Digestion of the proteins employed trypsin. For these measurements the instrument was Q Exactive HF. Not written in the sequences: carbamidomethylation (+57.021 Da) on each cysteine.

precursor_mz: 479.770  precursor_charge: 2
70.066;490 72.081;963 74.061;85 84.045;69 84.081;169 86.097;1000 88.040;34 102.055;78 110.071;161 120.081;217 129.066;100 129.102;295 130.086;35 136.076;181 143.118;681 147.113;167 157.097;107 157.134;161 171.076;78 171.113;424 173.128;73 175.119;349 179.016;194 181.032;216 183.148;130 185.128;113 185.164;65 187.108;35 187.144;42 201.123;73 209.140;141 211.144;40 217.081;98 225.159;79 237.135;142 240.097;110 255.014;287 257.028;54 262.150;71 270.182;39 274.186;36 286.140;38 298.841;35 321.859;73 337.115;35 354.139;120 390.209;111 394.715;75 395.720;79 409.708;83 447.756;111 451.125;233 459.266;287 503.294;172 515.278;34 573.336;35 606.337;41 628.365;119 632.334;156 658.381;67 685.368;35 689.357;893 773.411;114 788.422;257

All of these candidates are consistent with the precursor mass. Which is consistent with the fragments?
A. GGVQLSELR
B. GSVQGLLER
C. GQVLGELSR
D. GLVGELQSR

Option D, GLVGELQSR.

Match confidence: high
Peak identities:
72.081: imm(V)
84.045: imm(E-H2O)
86.097: imm(L/I)
102.055: imm(E)
129.102: internal-VG-CO
143.118: a2
157.097: internal-VG
171.113: b2
175.119: y1
262.150: y2
270.182: b3
286.140: internal-VGE
390.209: y3
394.715: y7(2+)
503.294: y4
632.334: y5
689.357: y6
788.422: y7